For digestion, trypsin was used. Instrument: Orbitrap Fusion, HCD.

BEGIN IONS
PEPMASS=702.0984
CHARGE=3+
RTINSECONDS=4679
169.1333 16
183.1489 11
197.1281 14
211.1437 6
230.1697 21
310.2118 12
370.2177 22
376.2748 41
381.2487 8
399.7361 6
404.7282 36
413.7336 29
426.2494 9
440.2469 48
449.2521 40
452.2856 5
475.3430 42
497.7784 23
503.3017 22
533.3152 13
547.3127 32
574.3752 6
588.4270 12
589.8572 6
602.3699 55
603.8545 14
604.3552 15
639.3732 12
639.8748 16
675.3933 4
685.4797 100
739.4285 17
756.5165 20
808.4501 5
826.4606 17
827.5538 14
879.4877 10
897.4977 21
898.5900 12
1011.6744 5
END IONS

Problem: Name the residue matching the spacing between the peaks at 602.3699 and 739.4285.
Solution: Subtraction gives 137.0586, which matches the residue mass of histidine (H) (137.0589).

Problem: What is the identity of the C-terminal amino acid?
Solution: That is lysine (K).

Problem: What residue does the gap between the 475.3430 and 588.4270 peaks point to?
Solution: Here the gap is 113.0840, a match for leucine or isoleucine (L/I) with its residue mass of 113.0841.

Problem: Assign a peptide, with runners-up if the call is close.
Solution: [TMT6plex]-TTAVHSAPVLAAAPIVK[TMT6plex]
P(correct): 0.99

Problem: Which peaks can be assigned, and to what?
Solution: 685.4797 -> y4, 602.3699 -> b4, 440.2469 -> b7-H2O²⁺, 475.3430 -> y2, 376.2748 -> y1, 449.2521 -> b7²⁺, 404.7282 -> b6-H2O²⁺, 547.3127 -> b9²⁺, 413.7336 -> b6²⁺, 497.7784 -> b8²⁺, 370.2177 -> b5²⁺, 503.3017 -> b3, 897.4977 -> b7, 230.1697 -> intact tag, 756.5165 -> y5, 739.4285 -> b5, 826.4606 -> b6, 169.1333 -> int. PV-CO, 639.8748 -> b11²⁺ 13C, 604.3552 -> b10²⁺ 13C, 827.5538 -> y6, 197.1281 -> int. PV, 603.8545 -> b10²⁺, 310.2118 -> int. PVL, 898.5900 -> y7, 588.4270 -> y3, 639.3732 -> b11²⁺, 183.1489 -> int. PI-CO, 879.4877 -> b7-H2O, 381.2487 -> int. APVL, 211.1437 -> int. PI, 574.3752 -> a4, 808.4501 -> b6-H2O, 452.2856 -> int. PVLAA, 1011.6744 -> y8

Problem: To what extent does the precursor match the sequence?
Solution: Error in ppm: -4.2 (calculated m/z 702.1013).

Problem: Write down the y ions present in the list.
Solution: y1, y2, y3, y4, y5, y6, y7 and y8.

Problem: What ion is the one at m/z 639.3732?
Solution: That peak, m/z 639.3732, is b11²⁺: the first 11 residues (TTAVHSAPVLA), charge 2+.